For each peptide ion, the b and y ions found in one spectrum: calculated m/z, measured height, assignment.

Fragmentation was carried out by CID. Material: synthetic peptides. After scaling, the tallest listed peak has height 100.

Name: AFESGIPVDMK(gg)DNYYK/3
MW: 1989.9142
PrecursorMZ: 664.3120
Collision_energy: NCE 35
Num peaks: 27
219.113 16 b2
310.176 1 y2
348.155 7 b3
435.187 5 b4
472.727 2 y6++
473.239 2 y3
492.209 4 b5
538.247 4 y7++
587.282 12 y4
595.761 8 y8++
605.293 15 b6
645.313 8 b11++
693.822 75 y10++
702.346 4 b7
702.827 2 b12++
750.364 15 y11++
759.848 1 b13++
778.874 23 y12++
801.414 3 b8
822.390 68 y13++
841.380 1 b14++
886.912 100 y14++
944.447 2 y6
960.446 2 y15++
1075.488 1 y7
1190.515 2 y8
1386.636 4 y10

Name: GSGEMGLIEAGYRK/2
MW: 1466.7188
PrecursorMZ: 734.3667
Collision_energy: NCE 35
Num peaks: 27
303.214 6 y2
331.125 5 b4
418.735 1 y7++
462.165 6 b5
466.277 15 y3
503.788 8 y9++
519.187 3 b6
523.299 39 y4
569.308 39 y10++
594.336 76 y5
632.271 13 b7
633.829 8 y11++
661.314 4 b13++
662.340 29 y12++
705.856 14 y13++
723.378 100 y6
745.355 3 b8
836.462 97 y7
874.398 10 b9
945.435 6 b10
949.547 24 y8
1002.456 2 b11
1006.568 80 y9
1137.609 26 y10
1165.519 2 b12
1321.620 7 b13
1323.673 3 y12

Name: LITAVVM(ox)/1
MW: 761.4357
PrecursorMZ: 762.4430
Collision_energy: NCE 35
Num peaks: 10
227.175 4 b2
265.122 16 y2
328.223 3 b3
364.190 12 y3
399.260 13 b4
435.227 12 y4
498.329 92 b5
536.275 28 y5
597.397 100 b6
649.359 1 y6

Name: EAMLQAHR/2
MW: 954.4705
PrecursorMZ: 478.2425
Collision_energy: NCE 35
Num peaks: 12
175.119 18 y1
201.087 18 b2
312.178 55 y2
332.127 27 b3
378.203 82 y6++
383.215 82 y3
413.721 27 y7++
445.212 9 b4
511.274 100 y4
624.358 64 y5
755.398 27 y6
781.366 27 b7

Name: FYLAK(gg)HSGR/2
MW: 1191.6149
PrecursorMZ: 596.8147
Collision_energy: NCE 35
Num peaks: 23
175.119 3 y1
228.619 1 y4++
232.140 11 y2
311.139 44 b2
319.172 26 y3
349.688 14 y5++
369.203 2 b5++
385.207 18 y6++
424.223 21 b3
441.749 100 y7++
456.231 70 y4
481.248 2 b7++
495.260 11 b4
509.759 5 b8++
523.281 44 y8++
698.369 54 y5
737.398 22 b5
769.406 78 y6
874.457 15 b6
882.490 55 y7
961.489 6 b7
1018.510 7 b8
1045.554 20 y8

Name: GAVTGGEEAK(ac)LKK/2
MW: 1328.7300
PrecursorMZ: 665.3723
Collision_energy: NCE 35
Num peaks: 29
228.134 4 b3
275.208 3 y2
329.182 6 b4
386.203 2 b5
388.292 5 y3
443.225 2 b6
444.263 2 y7++
471.730 1 b10++
472.774 6 y8++
501.285 22 y9++
528.272 3 b11++
551.809 100 y10++
558.397 7 y4
572.267 4 b7
592.320 9 b12++
601.343 49 y11++
629.434 21 y5
636.862 11 y12++
701.310 4 b8
758.477 19 y6
772.347 3 b9
887.520 8 y7
942.453 6 b10
944.541 18 y8
1001.563 45 y9
1055.537 12 b11
1102.610 27 y10
1183.632 4 b12
1201.679 4 y11

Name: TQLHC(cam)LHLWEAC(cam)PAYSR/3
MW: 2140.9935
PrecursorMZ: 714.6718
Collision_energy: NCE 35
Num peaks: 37
230.114 12 b2
262.151 5 y2
297.156 4 y5++
343.198 5 b3
377.171 2 y6++
412.690 6 y7++
425.214 4 y3
445.719 32 b7++
480.257 17 b4
496.251 8 y4
502.261 48 b8++
570.251 11 y9++
593.304 100 y5
595.300 34 b9++
626.793 11 y10++
640.287 9 b5
659.822 77 b10++
695.340 67 b11++
751.864 11 y12++
753.335 59 y6
775.356 46 b12++
824.372 64 y7
831.879 29 y13++
859.401 14 b14++
890.430 26 b7
900.409 61 y14++
940.932 4 b15++
953.415 49 y8
956.951 41 y15++
984.448 4 b16++
1003.514 17 b8
1139.494 35 y9
1189.594 4 b9
1252.578 6 y10
1389.637 3 y11
1502.721 1 y12
1549.704 3 b12

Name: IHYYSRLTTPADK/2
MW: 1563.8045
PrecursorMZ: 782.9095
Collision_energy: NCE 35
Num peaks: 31
251.150 34 b2
262.140 12 y2
333.177 7 y3
414.214 38 b3
430.230 88 y4
451.259 2 y8++
467.251 1 b7++
494.775 3 y9++
517.775 2 b8++
531.277 28 y5
568.298 8 b9++
576.306 2 y10++
577.277 6 b4
616.825 1 b10++
632.325 13 y6
652.343 10 b11++
657.838 47 y11++
664.309 3 b5
709.857 64 b12++
726.367 98 y12++
745.409 15 y7
820.410 15 b6
901.510 8 y8
933.494 17 b7
988.542 21 y9
1034.542 43 b8
1135.589 90 b9
1151.605 51 y10
1303.679 13 b11
1314.669 100 y11
1418.706 27 b12

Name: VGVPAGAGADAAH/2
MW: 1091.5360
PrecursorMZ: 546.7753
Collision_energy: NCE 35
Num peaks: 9
256.166 3 b3
419.196 100 y10++
424.255 2 b5
468.730 7 y11++
481.277 1 b6
612.274 1 y7
669.295 6 y8
740.332 3 y9
837.385 27 y10

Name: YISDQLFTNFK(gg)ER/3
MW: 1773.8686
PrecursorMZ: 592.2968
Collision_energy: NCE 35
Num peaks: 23
175.119 1 y1
277.155 35 b2
304.162 10 y2
347.188 4 y4++
364.187 3 b3
454.733 6 y6++
479.214 2 b4
546.299 19 y3
607.272 5 b5
648.838 7 y9++
693.368 32 y4
706.352 10 y10++
720.356 13 b6
736.364 1 b11++
749.868 100 y11++
806.410 19 y12++
807.411 31 y5
867.425 5 b7
908.458 26 y6
968.472 1 b8
1055.527 15 y7
1082.515 2 b9
1168.611 3 y8